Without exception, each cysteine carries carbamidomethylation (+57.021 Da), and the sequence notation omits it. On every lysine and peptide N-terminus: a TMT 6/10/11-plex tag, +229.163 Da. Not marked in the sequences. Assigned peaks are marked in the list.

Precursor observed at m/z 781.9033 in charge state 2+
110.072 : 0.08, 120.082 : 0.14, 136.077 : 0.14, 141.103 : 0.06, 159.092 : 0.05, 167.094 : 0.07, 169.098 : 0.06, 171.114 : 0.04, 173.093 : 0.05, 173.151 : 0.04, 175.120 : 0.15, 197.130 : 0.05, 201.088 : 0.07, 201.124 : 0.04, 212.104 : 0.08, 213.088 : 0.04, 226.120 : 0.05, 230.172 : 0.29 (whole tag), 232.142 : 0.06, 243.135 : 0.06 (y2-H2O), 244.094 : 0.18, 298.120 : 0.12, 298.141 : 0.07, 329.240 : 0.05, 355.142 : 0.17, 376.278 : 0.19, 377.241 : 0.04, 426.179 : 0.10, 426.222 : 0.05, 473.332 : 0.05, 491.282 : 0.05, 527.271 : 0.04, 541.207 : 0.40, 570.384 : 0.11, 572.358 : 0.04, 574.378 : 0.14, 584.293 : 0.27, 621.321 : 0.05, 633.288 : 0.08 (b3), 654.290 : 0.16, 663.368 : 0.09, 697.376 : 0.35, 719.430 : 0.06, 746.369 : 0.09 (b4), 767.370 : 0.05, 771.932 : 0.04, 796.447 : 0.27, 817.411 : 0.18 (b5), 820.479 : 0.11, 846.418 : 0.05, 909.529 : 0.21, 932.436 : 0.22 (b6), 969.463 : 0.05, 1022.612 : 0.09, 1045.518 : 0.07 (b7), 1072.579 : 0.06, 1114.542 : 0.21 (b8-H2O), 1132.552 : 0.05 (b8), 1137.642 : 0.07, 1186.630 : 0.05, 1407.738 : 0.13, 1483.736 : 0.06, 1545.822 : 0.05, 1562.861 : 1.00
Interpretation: QCDLADLSVAEL
Certainty: 75%

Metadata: Taxonomy: Cupriavidus necator H16. Recorded for this sample: strain: H16; material: cells. Digestion of the proteins employed trypsin. Data acquired on Q Exactive. Where isotope peaks gave a fragment's charge, it was converted to its singly charged m/z.